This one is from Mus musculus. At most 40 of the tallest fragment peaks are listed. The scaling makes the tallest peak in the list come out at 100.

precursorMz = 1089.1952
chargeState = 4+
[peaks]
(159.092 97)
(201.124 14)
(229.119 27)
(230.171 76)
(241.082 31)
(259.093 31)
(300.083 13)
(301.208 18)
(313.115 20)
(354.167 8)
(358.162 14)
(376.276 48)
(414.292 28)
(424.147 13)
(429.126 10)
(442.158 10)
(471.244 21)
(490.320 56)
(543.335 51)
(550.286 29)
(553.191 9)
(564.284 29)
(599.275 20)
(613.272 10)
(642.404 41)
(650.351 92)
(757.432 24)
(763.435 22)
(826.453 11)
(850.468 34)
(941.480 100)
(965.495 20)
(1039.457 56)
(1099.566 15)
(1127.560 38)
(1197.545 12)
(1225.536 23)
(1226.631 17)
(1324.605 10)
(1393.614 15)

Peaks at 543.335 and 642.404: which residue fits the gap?
The step is 99.069; valine (V) has residue mass 99.068 and matches it.

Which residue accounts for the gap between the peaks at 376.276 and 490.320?
Measured gap 114.044 versus residue mass 114.043: a match to asparagine (N).

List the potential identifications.
#1 [TMT6plex]-AIEVDS[Phospho]DWVEELAVEEEDS[Phospho]QAEDS[Phospho]DEDSLC[Carbamidomethyl]NK[TMT6plex], probability 0.99

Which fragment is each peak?
159.09: W immonium
201.12: internal-SL
229.12: internal-EV
230.17: intact tag
241.08: internal-EE-H2O
259.09: internal-EE
301.21: b1
358.16: internal-VEE
376.28: y1
414.29: b2
471.24: internal-VEEL
490.32: y2
543.34: b3
642.40: b4
650.35: y3
757.43: b5
763.44: y4
826.45: b6-H3PO4
850.47: y5
941.48: b7-H3PO4
965.50: y6
1039.46: b7
1127.56: b8-H3PO4
1197.55: a8
1225.54: b8
1226.63: b9-H3PO4
1324.61: b9
1393.61: y10-H3PO4

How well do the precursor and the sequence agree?
From the calculated m/z, 1089.1926, an error of +2.4 ppm follows.

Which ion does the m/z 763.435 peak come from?
That's y4 at m/z 763.435, in other words the last 4 residues (LCNK), charge 1+.

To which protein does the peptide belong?
E3 ubiquitin-protein ligase UBR4 (Ubr4, A2AN08), residues 1628 to 1659.

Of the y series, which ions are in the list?
y1, y2, y3, y4, y5 and y6.